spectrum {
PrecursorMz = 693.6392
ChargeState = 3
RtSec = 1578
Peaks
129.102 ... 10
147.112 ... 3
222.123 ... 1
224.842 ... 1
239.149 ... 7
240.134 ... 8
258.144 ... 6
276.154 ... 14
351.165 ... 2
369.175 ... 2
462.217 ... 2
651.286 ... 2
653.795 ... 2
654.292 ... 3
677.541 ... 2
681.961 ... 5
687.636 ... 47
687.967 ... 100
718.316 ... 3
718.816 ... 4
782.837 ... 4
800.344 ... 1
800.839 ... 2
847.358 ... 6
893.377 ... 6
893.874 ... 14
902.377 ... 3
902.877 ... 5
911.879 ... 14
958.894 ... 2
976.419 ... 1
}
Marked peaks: 147.112 y1+ +K | 276.154 y2+ +E | 462.217 y4+ +AD | 653.795 y12++ | 718.316 y13++ +E | 782.837 y14++ +E | 847.358 y15++ +E | 911.879 y16++ +E | 902.377 b16++ | 129.102 y1-H2O+ | 258.144 y2-H2O+ | 902.877 y16-H2O++ | 239.149 b2-H2O+ | 240.134 b2-NH3+ | 369.175 b3-NH3+ | 800.344 b14-H2O++ | 800.839 b14-NH3++ | 893.377 b16-H2O++ | 893.874 b16-NH3++ | 687.636 precursor-H2O+++ | 687.967 precursor-NH3+++ | 654.292 y12++ M+1 | 718.816 y13++ M+1
Ranking:
#1 QKEEEEATASERNDADEK (prob. 99%)
Share of listed intensity explained: 94%
Cleavages seen: 8 of 17
Source protein: G patch domain-containing protein 4 (GPATCH4, Q5T3I0)

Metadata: The biological source of the sample is Homo sapiens. SILAC-labelled rho0 and 143B.TK- cells mixed; proteome analysed unfractionated or pH-fractionated; peptides fractionated and TiO2-enriched for phosphopeptides; ubiquitin remnant enrichment; shotgun LC-MS/MS on Q Exactive. Sample details: material: cells; strain: 143B.TK- and its rho0 derivative (mixed); method: SILAC labelling, Q Exactive; silac mix: rho0 cells versus parental 143B.TK- cells; fraction: pH 4. The protease used was trypsin. Fragmentation was carried out by HCD.